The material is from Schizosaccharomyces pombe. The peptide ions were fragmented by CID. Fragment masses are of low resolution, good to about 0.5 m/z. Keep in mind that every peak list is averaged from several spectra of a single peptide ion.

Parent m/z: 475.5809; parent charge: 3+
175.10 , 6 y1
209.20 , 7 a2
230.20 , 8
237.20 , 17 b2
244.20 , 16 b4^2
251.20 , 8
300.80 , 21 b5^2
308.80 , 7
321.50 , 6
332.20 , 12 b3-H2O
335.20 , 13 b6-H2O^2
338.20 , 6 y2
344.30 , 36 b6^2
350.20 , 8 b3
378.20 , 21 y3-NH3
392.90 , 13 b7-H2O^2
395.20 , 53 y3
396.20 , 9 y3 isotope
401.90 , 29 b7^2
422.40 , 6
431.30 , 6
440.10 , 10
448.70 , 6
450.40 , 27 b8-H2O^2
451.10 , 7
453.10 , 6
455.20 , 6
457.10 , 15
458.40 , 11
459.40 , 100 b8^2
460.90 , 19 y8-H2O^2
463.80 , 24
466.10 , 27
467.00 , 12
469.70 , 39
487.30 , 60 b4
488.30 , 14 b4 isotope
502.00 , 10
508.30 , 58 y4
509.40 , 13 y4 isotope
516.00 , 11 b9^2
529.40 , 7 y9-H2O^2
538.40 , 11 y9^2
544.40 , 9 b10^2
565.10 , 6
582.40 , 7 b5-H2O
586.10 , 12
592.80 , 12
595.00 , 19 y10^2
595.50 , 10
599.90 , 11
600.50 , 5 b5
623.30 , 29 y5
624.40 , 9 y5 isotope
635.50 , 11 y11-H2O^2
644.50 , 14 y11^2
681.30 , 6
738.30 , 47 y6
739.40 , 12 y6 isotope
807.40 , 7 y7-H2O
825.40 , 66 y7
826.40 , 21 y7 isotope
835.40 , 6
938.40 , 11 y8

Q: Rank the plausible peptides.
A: HVIHLSDDIGYR, high, 99%